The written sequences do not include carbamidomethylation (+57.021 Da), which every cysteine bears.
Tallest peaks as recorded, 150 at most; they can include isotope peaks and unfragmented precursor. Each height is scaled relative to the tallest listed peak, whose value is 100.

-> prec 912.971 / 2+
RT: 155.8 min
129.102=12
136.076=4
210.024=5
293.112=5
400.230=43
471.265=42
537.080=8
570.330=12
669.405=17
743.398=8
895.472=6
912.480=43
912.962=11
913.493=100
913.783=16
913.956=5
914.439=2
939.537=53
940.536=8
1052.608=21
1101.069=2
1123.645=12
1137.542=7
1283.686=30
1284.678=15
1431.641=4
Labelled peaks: 400.230 = y4 | 471.265 = y5 +A | 570.330 = y6 +V | 669.405 = y7 +V | 939.537 = y10 +GNV | 1052.608 = y11 +L | 1123.645 = y12 +A | 1283.686 = y13 +C | 940.536 = y10 isotope | 1284.678 = y13 isotope
Sequence: AENGGLCALGNVVVAPGAR (fairly high, 90%)
Modifications: only the fixed ones
Matched intensity: 51%
Backbone bonds with an ion: 8 of 18
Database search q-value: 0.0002
Stretches of unproven order: A1-L6, G10-V12, P16-R19

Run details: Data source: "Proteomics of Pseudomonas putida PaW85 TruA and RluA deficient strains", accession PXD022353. Sample origin: Pseudomonas putida KT2440. Digestion of the proteins employed trypsin. These spectra were measured on LTQ Orbitrap XL.